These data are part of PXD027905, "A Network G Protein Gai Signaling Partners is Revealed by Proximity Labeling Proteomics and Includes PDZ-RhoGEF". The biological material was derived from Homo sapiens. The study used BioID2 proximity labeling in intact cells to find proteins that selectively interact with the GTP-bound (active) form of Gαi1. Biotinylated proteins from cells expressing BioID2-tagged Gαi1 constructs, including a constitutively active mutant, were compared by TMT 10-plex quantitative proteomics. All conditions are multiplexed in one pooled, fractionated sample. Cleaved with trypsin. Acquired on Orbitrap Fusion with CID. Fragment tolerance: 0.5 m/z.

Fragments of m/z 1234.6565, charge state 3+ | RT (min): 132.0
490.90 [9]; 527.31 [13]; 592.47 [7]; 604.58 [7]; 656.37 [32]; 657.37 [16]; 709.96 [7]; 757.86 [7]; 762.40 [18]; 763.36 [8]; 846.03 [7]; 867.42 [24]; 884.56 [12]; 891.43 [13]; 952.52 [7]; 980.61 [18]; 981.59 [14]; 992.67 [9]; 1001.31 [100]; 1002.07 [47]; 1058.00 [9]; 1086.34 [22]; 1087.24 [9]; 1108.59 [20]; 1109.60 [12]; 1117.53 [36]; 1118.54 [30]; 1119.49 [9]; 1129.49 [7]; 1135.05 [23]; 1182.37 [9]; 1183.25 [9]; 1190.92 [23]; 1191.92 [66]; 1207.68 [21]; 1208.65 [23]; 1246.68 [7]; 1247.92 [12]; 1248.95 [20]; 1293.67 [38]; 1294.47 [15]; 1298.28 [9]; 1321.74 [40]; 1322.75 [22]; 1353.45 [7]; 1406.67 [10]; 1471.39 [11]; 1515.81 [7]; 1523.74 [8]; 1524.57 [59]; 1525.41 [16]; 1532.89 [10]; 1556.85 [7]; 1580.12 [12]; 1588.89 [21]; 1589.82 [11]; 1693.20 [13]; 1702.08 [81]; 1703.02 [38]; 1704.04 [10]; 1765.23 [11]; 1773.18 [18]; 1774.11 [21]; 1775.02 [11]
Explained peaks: 490.90 b7++ | 527.31 b3 | 592.47 y5 | 604.58 b9++ | 656.37 b4 | 657.37 b4 13C | 709.96 b11++ | 762.40 y7 | 763.36 y7 13C | 846.03 y13++ | 867.42 b6 | 891.43 y8 | 980.61 b7 | 981.59 b7 13C | 1001.31 y16++ | 1058.00 y17++ | 1086.34 y18++ | 1108.59 b8 | 1109.60 b8 13C | 1117.53 y10 | 1118.54 y10 13C | 1182.37 y20-H2O++ | 1207.68 b9 | 1246.68 y11 | 1293.67 b20++ | 1321.74 b10 | 1322.75 b10 13C | 1406.67 b22++ | 1523.74 y26++ | 1588.89 b13 | 1589.82 b13 13C
Rank 1: [TMT6plex]-APEEPNIQVNPLGIPVNSK[TMT6plex]EPEEVATC[Carbamidomethyl]VGR
Assignment confidence: secure
Monoisotopic mass: 3700.9500 Da; Intensity explained: 49%; Backbone bonds with an ion: 17 of 29; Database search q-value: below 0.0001; Protein: Cell surface glycoprotein MUC18 (MCAM, P43121); Location: 135-164; Taxon: Homo sapiens; Order not fixed by the main ion series: A1-E3, P5-N6, P15-N17, S18-K19, P21-E22, V24-A25, T26-R30